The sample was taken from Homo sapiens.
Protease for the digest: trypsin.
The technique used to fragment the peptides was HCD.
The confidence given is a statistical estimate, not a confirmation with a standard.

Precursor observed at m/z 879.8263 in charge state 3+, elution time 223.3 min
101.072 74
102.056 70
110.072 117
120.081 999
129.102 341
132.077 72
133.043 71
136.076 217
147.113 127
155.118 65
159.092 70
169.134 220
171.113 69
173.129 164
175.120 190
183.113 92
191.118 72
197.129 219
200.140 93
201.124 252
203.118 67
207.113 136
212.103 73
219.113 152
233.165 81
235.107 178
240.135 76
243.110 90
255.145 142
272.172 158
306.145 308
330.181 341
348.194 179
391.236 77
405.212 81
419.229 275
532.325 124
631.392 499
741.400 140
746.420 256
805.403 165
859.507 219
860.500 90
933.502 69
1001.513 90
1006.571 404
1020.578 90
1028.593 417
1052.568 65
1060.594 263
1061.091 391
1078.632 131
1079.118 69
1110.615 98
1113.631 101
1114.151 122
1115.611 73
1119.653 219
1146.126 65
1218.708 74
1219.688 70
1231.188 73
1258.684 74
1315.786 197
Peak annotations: 120.081 imm(F), 631.392 y5, 1028.593 y17-CH4SO++, 1006.571 y8, 1061.091 y17++ 13C, 330.181 b3-H2O, 306.145 internal SFA, 419.229 b4, 1060.594 y17++, 746.420 y6, 201.124 b2, 169.134 internal VP-CO, 197.129 internal VP, 1119.653 y9, 859.507 y7, 1315.786 y11, 175.120 y1, 348.194 b3, 235.107 internal SF, 805.403 internal PFREM(ox)K, 173.129 a2, 272.172 y2, 219.113 internal FA, 255.145 y2-NH3, 207.113 internal SF-CO, 532.325 y4, 183.113 b2-H2O, 405.212 internal SFAV, 391.236 a4, 191.118 internal FA-CO, 102.056 imm(E), 171.113 internal AV
Top hit: LSFAVPFREM(ox)KPVIFLDVFLPR (prob. 0.99)
Modified residues: oxidation on M10
Molecular formula: C128H197N29O29S
Monoisotopic mass: 2636.4553 Da
Precursor error: +0.7 ppm
Share of listed intensity explained: 71%
From protein: DNA-dependent protein kinase catalytic subunit (PRKDC, P78527)
Residues: 892-913